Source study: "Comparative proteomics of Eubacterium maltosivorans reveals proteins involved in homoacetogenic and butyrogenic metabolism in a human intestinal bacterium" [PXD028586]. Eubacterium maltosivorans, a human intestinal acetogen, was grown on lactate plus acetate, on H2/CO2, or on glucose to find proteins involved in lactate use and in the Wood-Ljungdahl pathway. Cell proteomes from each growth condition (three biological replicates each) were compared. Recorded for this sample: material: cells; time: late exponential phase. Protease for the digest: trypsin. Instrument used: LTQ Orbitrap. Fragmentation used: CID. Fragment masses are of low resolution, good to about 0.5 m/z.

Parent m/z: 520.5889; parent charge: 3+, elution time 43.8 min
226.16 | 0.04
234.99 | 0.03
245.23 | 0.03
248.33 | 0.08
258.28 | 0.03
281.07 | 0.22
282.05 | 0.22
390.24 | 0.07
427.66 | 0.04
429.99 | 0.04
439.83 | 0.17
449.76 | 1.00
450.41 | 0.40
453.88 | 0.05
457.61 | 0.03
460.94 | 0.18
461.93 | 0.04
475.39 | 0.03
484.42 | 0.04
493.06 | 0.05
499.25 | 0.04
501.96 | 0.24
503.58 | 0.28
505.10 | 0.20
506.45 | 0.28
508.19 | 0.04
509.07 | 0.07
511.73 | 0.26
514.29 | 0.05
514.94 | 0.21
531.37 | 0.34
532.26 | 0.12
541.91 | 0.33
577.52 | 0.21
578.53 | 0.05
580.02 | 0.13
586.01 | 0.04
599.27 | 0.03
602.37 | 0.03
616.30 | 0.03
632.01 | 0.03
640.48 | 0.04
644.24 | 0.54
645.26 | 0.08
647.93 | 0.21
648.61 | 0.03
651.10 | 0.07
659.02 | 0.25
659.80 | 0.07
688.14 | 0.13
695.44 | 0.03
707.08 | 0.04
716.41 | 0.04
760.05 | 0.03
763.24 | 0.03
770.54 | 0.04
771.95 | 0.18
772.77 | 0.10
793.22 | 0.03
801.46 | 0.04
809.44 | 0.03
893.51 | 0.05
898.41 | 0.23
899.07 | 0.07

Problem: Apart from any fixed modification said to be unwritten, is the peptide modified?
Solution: Modified: yes (propionamide on C9).

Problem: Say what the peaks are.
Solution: 226.16 [b2-H2O] | 439.83 [y11(3+)] | 449.76 [y7(2+)] | 506.45 [y8(2+)] | 514.29 [y4] | 531.37 [b5-H2O] | 532.26 [b5-H2O isotope] | 541.91 [y9(2+)] | 577.52 [y10(2+)] | 644.24 [b6-H2O] | 645.26 [b6-H2O isotope] | 647.93 [b11-H2O(2+)] | 659.02 [y11(2+)] | 688.14 [y5] | 716.41 [y12(2+)] | 801.46 [y6] | 898.41 [y7]

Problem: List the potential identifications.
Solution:
  QDYAAIPIC[Propionamide]HETK - high, 99%

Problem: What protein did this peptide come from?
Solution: ABC transporter substrate-binding protein (CPZ25_008150, A0A4P9C9G0), residues 487 to 499.

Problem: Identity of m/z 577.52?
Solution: The peak at m/z 577.52 is y10(2+): the last 10 residues (AAIPICHETK), charge 2+.